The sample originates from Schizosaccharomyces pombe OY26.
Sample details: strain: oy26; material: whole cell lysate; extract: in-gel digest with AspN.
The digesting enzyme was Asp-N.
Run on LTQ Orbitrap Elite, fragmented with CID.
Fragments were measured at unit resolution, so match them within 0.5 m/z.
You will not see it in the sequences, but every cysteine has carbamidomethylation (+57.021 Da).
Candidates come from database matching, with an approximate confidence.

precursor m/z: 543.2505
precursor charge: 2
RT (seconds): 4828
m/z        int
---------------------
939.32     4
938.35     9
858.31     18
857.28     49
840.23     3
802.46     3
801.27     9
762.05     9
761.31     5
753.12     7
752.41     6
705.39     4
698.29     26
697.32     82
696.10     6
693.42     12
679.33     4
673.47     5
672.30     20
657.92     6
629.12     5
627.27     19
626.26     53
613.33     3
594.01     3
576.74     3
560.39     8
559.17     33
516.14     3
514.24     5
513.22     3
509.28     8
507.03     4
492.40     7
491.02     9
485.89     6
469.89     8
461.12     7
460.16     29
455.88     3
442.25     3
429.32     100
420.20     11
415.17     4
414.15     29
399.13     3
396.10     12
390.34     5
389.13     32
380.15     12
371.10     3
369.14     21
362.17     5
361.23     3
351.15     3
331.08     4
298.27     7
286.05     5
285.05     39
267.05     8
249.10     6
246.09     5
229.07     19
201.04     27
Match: DLCAVLEHE 99%
Mods: only the fixed ones | Chemical formula: C45H72N12O17S | Monoisotopic mass: 1084.4859 Da | Explained intensity: 77% | Bonds covered: 7 of 8 | Protein match: Pyruvate carboxylase (pyr1, Q9UUE1) | Species: Schizosaccharomyces pombe
Interpreted peaks: a2+ at 201.04 | b2+ at 229.07 | y2-H2O+ at 267.05 | y2+ at 285.05 | a3+ at 361.23 | b3-H2O+ at 371.10 | b3+ at 389.13 | y3-H2O+ at 396.10 | y3+ at 414.15 | y3+ iso1 at 415.17 | y7-H2O++ at 420.20 | y7++ at 429.32 | b4+ at 460.16 | b4+ iso1 at 461.12 | b8++ at 469.89 | y4-H2O+ at 509.28 | b5+ at 559.17 | y5+ at 626.26 | y5+ iso1 at 627.27 | b6+ at 672.30 | b6+ iso1 at 673.47 | y6-H2O+ at 679.33 | y6+ at 697.32 | y6+ iso1 at 698.29 | b7+ at 801.27 | b7+ iso1 at 802.46 | y7+ at 857.28 | y7+ iso1 at 858.31 | b8+ at 938.35 | b8+ iso1 at 939.32